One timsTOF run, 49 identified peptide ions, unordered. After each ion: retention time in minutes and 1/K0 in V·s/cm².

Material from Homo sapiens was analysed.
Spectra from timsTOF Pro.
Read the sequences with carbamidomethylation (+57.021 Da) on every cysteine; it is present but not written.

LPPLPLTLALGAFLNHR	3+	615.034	107.1	0.933
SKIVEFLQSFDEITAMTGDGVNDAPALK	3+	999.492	87.0	1.094
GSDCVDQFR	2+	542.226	29.2	0.863
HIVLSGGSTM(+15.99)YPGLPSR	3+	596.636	48.6	0.922
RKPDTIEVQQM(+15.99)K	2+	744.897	15.9	1.005
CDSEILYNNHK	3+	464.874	25.0	0.790
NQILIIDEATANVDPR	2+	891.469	69.8	1.170
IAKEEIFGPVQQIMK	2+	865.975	66.5	1.128
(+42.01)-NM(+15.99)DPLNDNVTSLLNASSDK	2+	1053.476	68.2	1.179
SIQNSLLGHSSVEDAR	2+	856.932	42.1	1.111
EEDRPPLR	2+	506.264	17.7	0.862
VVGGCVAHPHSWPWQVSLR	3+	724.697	59.5	0.903
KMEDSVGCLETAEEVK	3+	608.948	44.0	0.904
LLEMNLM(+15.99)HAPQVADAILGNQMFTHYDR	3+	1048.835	88.7	1.250
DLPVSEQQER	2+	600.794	30.7	0.905
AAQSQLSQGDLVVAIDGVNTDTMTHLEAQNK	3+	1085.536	77.9	1.132
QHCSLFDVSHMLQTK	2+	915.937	60.1	1.182
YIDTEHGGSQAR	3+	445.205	14.5	0.782
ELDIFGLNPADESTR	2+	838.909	79.0	1.057
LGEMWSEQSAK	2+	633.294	40.7	0.922
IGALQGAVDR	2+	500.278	33.8	0.831
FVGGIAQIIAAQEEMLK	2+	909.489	97.8	1.141
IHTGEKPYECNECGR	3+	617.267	18.1	0.836
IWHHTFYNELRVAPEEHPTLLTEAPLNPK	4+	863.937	72.8	1.049
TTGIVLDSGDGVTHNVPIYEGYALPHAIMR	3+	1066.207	78.4	1.257
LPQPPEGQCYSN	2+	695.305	42.1	0.948
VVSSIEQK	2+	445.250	17.5	0.795
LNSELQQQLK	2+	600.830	35.8	0.930
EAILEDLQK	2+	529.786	49.0	0.857
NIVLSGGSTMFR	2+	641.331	58.6	0.960
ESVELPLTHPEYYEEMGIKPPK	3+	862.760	70.2	1.062
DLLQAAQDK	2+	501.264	38.6	0.855
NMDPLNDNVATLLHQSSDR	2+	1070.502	68.7	1.204
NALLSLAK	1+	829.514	46.1	1.194
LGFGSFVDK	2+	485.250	56.0	0.820
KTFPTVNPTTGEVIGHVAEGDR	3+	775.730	51.5	1.032
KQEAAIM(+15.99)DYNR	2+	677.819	20.0	0.930
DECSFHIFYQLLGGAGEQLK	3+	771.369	97.4	0.900
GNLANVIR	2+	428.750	35.3	0.794
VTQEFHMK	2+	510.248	21.6	0.860
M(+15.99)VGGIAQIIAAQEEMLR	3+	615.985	90.9	0.877
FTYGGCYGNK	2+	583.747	30.6	0.883
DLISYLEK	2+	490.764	68.5	0.852
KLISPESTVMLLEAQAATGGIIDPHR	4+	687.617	87.6	0.952
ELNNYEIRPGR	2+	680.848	32.3	0.966
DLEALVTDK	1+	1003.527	55.0	1.214
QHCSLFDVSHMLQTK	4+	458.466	60.2	0.787
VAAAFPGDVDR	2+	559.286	40.9	0.875
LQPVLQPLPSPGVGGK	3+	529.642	62.7	0.840